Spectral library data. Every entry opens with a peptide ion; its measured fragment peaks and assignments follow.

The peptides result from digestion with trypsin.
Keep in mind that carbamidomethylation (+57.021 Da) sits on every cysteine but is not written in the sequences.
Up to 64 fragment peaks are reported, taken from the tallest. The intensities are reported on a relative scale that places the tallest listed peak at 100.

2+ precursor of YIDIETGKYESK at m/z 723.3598
110.072 14
120.081 29
129.102 100 y1-H2O
130.087 11 y1-NH3
136.076 70 imm(Y)
147.113 25 y1
169.061 8
173.129 7
175.119 24
186.088 19
200.139 21
201.123 18 ID-CO internal
215.139 10 IE-CO internal
229.117 12 ID internal
234.145 20 y2
235.144 14
243.136 7 IE internal
249.159 92 a2
261.157 7
263.140 6
265.118 17 YE-CO internal
277.154 23 b2
293.112 16 YE internal
392.182 40 b3
477.272 8 a4
505.267 7 b4
524.330 9
526.253 9 y4
527.779 7 y9++
585.285 15 y10++
641.829 6 y11++
642.337 9 y11++ 13C
653.378 8
687.361 7
705.370 9
706.365 12
711.362 14 y6
713.878 7
714.379 11
715.364 7
752.444 11
805.409 7
812.415 27 y7
821.372 11
840.494 16
853.498 12
854.491 7
870.428 8
923.447 7 y8-H2O
934.458 10
935.449 13
941.456 31 y8
982.533 9
991.495 8
1005.480 15
1054.547 14 y9
1087.558 8
1088.561 8
1097.559 14
1152.562 9
1169.568 50 y10
1244.623 24
1245.631 24
1246.618 9
Estimated probability: 99%

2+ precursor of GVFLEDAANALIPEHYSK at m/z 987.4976
136.076 18 imm(Y)
138.055 9
147.113 8 y1
159.091 4
168.066 4
169.098 5
175.120 7
201.124 5
204.087 9
212.103 5
215.140 6
233.165 6 FL-CO internal
259.145 5
261.160 7 FL internal
284.124 4
304.166 28 b3
311.172 5
364.163 6 PEH internal
397.210 5 y3
399.153 5
403.235 4
417.248 4 b4
446.248 7
448.237 4
476.256 7
505.228 4 FLED internal
521.278 4
527.223 8 PEHY internal
532.279 4
534.274 14 y4
598.397 4
614.251 5
706.372 6
732.362 4 b7
742.356 6 y6-H2O
760.366 100 y6
777.416 4
778.275 5
803.396 5 b8
865.939 5
866.443 7
873.452 17 y7
895.466 9
949.985 7 y17-H2O++
970.495 7
971.454 6 b10-NH3
1004.507 17
1008.549 6
1027.525 4
1052.570 5
1057.572 9 y9
1058.555 5
1101.572 5 b11
1142.588 4
1170.619 5
1171.616 19 y10
1184.585 4
1217.638 4
1218.618 5
1242.655 12 y11
1313.684 8 y12
1317.696 5
1428.715 11 y13
1557.767 8 y14
Estimated probability: 99%

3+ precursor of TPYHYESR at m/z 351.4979
74.061 35 a1
84.045 12 imm(E-H2O)
84.081 15
86.097 100
101.060 6
102.055 3 imm(E)
104.053 3
110.071 39 imm(H)
120.081 6
129.102 29
130.086 8
136.076 18 imm(Y)
138.066 3
143.118 4
147.113 14
155.118 4
157.097 3
157.134 12
159.113 4
166.061 3
171.113 5 a2
173.129 10
175.119 10 y1
183.112 4
185.128 4
185.165 35
187.108 7
187.144 7
200.139 4
201.123 5
213.159 8
214.118 4
218.150 4
228.134 5
233.129 12
244.093 10
244.165 3
246.181 12
261.122 3
262.151 16 y2
301.129 10
306.595 5
317.814 19 y7+++
343.158 9
346.161 30 y5++
376.218 4
391.192 9 y3
392.743 4
398.182 5 PYH internal
427.693 18 y6++
432.685 4
458.264 13
473.307 4
475.283 4
476.220 19 y7++
489.267 35
503.283 4
517.272 4
554.256 22 y4
572.305 4
587.350 7
588.336 25
590.328 5
691.314 16 y5
Estimated probability: 99%

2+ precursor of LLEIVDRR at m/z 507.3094
72.081 52 imm(V)
74.061 8
84.045 6 imm(E-H2O)
84.081 23
86.097 100 imm(L/I)
87.080 7
88.040 5 imm(D)
101.071 8
102.055 10 imm(E)
104.053 7
110.071 13
112.087 11 imm(R-NH3)
120.081 41
129.102 51
130.065 6
130.086 9
136.076 30
143.118 9
145.097 6
147.113 17
155.081 5
157.133 5
158.092 5 y1-NH3
166.114 11
167.081 5
169.133 11
171.113 6
173.092 7
173.128 11
175.119 44 y1
185.165 12
195.076 9
197.128 11
199.180 34 a2
201.123 18
213.160 5
215.139 8
227.176 23 b2
243.133 7
244.167 8
254.150 6
259.073 8
267.150 6
272.172 24
313.211 6 y2-H2O
329.703 10 y5++
331.220 33 y2
348.131 6
356.218 14 b3
369.200 6
394.225 10 y6++
450.768 8 y7++
465.728 7
476.201 5
497.726 10
525.750 5
623.298 6
623.809 8
624.290 5
714.333 5
737.365 6
770.416 7 y6-NH3
786.402 6
787.430 5
Estimated probability: 95%

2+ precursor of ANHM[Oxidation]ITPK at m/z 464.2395
70.066 18 imm(P)
72.082 9
73.048 4
74.061 5 imm(T)
84.081 39 imm(K-NH3)
86.097 13 imm(L/I)
91.058 16
101.108 4 imm(K)
110.072 31 imm(H)
129.102 56 y1-H2O
130.086 5 y1-NH3
141.066 5
147.113 27 y1
149.045 3
167.056 9
167.081 4
175.120 7
186.087 12 b2
202.125 3
209.103 5
223.063 14
223.154 3
226.155 13 y2-H2O
232.112 12
244.166 70 y2
305.135 8 b3-H2O
323.145 12 b3
339.700 29 y6-CH4SO++
343.016 16
345.213 9 y3
359.028 19
360.028 26
361.026 100
371.698 33 y6++
379.699 8
396.718 7 y7-CH4SO++
407.200 3
411.694 9
414.721 11
420.214 4 y7-NH3++
423.237 3
423.723 16
428.721 10 y7++
429.088 5
431.087 64
432.241 21 precursor-CH4SO++
446.720 12
447.118 9
453.155 3 b4-NH3
455.230 4 precursor-H2O++
455.725 23 precursor-NH3++
458.296 3 y4
470.179 9 b4
541.335 4 y5-CH4SO
574.288 3
603.261 4
605.333 7 y5
620.310 4 b6-CH4SO
638.306 3
667.280 3 b6-NH3
669.404 11
678.394 8 y6-CH4SO
684.310 7 b6
742.384 7 y6
Estimated probability: 99%